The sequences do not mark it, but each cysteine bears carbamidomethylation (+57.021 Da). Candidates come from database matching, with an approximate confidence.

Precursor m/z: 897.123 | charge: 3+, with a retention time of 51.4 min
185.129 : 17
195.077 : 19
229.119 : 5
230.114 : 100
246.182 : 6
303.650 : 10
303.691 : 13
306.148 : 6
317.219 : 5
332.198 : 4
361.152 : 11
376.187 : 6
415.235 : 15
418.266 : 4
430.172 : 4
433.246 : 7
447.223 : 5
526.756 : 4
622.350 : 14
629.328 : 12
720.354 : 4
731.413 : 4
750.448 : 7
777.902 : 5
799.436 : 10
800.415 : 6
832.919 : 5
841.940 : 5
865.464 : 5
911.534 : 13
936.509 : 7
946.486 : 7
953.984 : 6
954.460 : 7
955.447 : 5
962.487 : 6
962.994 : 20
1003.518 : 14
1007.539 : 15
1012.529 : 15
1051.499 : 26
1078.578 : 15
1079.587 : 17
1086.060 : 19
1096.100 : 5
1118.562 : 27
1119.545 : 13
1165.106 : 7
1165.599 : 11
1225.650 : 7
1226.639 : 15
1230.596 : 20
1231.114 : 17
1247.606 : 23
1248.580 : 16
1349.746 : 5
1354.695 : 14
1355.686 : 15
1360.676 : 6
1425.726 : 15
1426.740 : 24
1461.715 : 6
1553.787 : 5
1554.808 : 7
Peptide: TQMSAFVELQ[Deamidated]QAEFAAADKGFTAVK, 35% / TQMSAFVELQQAEFAAADKGFTAVK via the M+1 peak, 35% / TQMSAFVELQQ[Deamidated]AEFAAADKGFTAVK, 15%
Measured neutral mass: 2688.347 Da
What each peak is (best match): [(246.182, "y2 +VK"), (317.219, "y3 +A"), (418.266, "y4 +T"), (622.350, "y6 +GF"), (750.448, "y7 +K"), (865.464, "y8 +D"), (433.246, "y8(2+)"), (936.509, "y9 +A"), (1007.539, "y10 +A"), (1078.578, "y11 +A"), (1225.650, "y12 +F"), (1354.695, "y13 +E"), (1425.726, "y14 +A"), (1553.787, "y15 +Q"), (841.940, "y16(2+) +Q[Deamidated]"), (962.994, "y18(2+) +EL"), (1012.529, "y19(2+) +V"), (1086.060, "y20(2+) +F"), (1165.106, "y22(2+) +SA"), (1230.596, "y23(2+) +M"), (230.114, "b2 +TQ"), (361.152, "b3 +M"), (832.919, "y16-H2O(2+)"), (953.984, "y18-H2O(2+)"), (954.460, "y18-NH3(2+)"), (1003.518, "y19-H2O(2+)"), (430.172, "b4-H2O"), (229.119, "int. VE"), (376.187, "int. FVE"), (447.223, "int. AFVE"), (1079.587, "y11 M+1"), (1165.599, "y22(2+) M+1"), (1426.740, "y14 M+1")]

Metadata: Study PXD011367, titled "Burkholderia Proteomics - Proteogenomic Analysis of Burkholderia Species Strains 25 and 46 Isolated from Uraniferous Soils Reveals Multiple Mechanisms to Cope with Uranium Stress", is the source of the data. Species: Burkholderia sp. H5.7(2011). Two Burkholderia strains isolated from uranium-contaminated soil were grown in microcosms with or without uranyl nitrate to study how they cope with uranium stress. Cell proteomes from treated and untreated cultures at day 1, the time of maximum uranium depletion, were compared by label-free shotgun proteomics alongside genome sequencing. Experimental condition: strain: SRS-46; genome: SAMN08567954; material: cells; treatment: untreated (no uranium); dose: 0 µM uranium; time: 1 day; medium: 4 M medium with 0.04% yeast extract. The digesting enzyme was trypsin. Spectrometer: Q Exactive.